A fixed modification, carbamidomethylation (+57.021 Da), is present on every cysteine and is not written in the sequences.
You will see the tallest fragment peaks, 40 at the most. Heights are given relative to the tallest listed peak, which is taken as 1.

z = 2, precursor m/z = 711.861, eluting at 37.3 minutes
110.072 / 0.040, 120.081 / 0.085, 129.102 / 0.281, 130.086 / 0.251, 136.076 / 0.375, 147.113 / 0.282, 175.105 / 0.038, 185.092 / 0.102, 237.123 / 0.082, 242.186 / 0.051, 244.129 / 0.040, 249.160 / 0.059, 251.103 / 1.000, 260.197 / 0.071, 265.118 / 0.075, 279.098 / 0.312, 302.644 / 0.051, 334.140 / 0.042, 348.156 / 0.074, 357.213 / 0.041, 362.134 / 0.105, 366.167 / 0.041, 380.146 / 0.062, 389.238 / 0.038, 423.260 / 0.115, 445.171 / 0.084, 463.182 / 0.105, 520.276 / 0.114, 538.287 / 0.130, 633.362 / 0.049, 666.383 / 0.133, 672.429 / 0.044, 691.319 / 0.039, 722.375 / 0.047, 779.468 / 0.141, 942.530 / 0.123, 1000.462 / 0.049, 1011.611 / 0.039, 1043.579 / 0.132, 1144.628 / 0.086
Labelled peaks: 147.113 [y1], 260.197 [y2], 423.260 [y3], 538.287 [y4], 666.383 [y5], 779.468 [y6], 942.530 [y7], 1043.579 [y8], 1144.628 [y9], 279.098 [b2], 380.146 [b3], 1000.462 [b8], 129.102 [y1-H2O], 130.086 [y1-NH3], 242.186 [y2-H2O], 520.276 [y4-H2O], 362.134 [b3-H2O], 463.182 [b4-H2O], 251.103 [a2], 237.123 [int. YT-CO], 244.129 [int. KD], 265.118 [int. YT], 348.156 [int. YTT-H2O], 357.213 [int. LKD], 366.167 [int. YTT], 136.076 [imm(Y)]
Peptide: DYTTYLKDYLK (confidence 0.99)
PTMs: none | Molecular formula: C67H99N13O21 | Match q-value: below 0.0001 | Protein's organism: Echinococcus multilocularis | Observed mass: 1421.707 Da

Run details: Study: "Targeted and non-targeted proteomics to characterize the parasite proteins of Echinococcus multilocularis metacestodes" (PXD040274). Organism of origin: Echinococcus multilocularis. Sample details: material: metacestode vesicle tissue; method: nanoLC C18, Q Exactive, data-dependent label-free. Protein digestion was performed with trypsin. Method used for fragmentation: HCD.